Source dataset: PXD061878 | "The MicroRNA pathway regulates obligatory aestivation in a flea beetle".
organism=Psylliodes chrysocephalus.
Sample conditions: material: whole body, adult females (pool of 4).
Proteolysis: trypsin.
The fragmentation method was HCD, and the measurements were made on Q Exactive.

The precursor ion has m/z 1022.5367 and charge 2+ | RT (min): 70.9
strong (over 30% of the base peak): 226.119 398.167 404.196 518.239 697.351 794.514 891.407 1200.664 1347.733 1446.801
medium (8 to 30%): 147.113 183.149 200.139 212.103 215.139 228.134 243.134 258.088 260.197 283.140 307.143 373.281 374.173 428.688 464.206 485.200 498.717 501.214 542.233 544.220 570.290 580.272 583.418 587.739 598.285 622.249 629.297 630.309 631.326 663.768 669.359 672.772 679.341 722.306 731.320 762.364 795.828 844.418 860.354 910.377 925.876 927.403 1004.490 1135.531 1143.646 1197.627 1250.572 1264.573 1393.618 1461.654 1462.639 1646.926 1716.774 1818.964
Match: PQGDSIVFGGYEPNPILLK
Probability correct: 0.99
Monoisotopic mass: 2043.0677 Da
Precursor mass error: -4.3 ppm
Share of listed intensity explained: 44%
Cleavages seen: 13 of 18
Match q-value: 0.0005
From protein: Sarcosine dehydrogenase (PSYICH_LOCUS4877, A0A9P0GBV2)
Protein positions: 289-307
Peak annotations:
  398.167 b4
  1347.733 y12
  1200.664 y11
  1446.801 y13
  794.514 y7
  226.119 b2
  697.351 b7
  1461.654 b14
  580.272 b6-H2O
  583.418 y5
  598.285 b6
  1250.572 b12
  485.200 b5
  373.281 y3
  147.113 y1
  570.290 a6
  1818.964 y17
  260.197 y2
  212.103 internal PN
  283.140 b3
  1143.646 y10
  844.418 b8
  669.359 a7
  679.341 b7-H2O
  1646.926 y15